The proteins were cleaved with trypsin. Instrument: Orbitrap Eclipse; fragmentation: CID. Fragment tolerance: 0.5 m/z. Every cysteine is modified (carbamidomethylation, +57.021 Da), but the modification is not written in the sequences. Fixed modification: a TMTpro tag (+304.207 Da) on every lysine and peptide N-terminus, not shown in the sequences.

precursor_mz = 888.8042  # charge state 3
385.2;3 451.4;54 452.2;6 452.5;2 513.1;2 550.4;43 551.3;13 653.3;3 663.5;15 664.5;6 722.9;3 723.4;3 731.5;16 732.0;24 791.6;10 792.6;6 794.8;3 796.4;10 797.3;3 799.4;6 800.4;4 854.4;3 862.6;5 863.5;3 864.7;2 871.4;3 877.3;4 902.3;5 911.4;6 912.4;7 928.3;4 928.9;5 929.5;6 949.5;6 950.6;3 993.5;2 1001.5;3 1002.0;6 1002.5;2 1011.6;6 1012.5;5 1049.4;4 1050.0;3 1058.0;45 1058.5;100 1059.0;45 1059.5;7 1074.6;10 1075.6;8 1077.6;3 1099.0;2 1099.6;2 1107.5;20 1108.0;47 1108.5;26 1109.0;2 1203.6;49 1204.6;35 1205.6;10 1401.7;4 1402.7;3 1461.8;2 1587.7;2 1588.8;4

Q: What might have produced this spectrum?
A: GYASLDYEPTGEQSAQLVK (99%)

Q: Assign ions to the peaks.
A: [(451.4, "y1 +K"), (550.4, "y2 +V"), (663.5, "y3 +L"), (791.6, "y4 +Q"), (862.6, "y5 +A"), (949.5, "y6 +S"), (1077.6, "y7 +Q"), (1461.8, "y11"), (731.5, "y11^2+"), (796.4, "b5"), (911.4, "b6 +D"), (1074.6, "b7 +Y"), (1203.6, "b8 +E"), (1401.7, "b10 +PT"), (1587.7, "b12 +GE"), (1001.5, "b16^2+"), (1058.5, "b17^2+ +L"), (1108.0, "b18^2+ +V"), (452.2, "y1 M+1"), (551.3, "y2 M+1"), (664.5, "y3 M+1"), (792.6, "y4 M+1"), (797.3, "b5 M+1"), (863.5, "y5 M+1"), (950.6, "y6 M+1"), (1075.6, "b7 M+1"), (1204.6, "b8 M+1"), (1402.7, "b10 M+1")]